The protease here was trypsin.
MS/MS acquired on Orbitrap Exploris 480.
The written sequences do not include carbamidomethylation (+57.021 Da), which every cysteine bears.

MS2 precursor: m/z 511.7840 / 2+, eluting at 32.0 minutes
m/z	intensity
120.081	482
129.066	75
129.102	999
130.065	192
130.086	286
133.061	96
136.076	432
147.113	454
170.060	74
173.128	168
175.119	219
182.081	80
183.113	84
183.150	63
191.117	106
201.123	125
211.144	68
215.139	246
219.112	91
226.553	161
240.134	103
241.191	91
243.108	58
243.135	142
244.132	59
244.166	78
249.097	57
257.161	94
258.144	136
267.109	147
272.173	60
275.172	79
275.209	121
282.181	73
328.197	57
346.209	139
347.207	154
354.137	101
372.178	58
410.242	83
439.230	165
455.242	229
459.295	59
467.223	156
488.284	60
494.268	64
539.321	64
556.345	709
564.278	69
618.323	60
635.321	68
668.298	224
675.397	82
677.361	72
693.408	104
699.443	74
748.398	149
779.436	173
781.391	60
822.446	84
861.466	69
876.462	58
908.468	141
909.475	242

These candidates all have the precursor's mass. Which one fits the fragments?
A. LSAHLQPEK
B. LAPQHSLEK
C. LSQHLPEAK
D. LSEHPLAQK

LSEHPLAQK, listed as D.

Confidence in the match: 0.99
Fragment assignments:
mz,ion
129.10,y1-H2O
556.35,y5
147.11,y1
130.09,y1-NH3
909.48,y8
455.24,y8²⁺
173.13,a2
439.23,a4
467.22,b4
347.21,y6²⁺
748.40,b7
346.21,y3
258.14,y2-NH3
201.12,b2
693.41,y6
354.14,SEH internal
257.16,y2-H2O
183.11,b2-H2O
822.45,y7
410.24,PLAQ internal
275.17,y2
282.18,PLA internal
677.36,b6
564.28,b5
539.32,y5-NH3
459.30,y4
876.46,b8
328.20,y3-H2O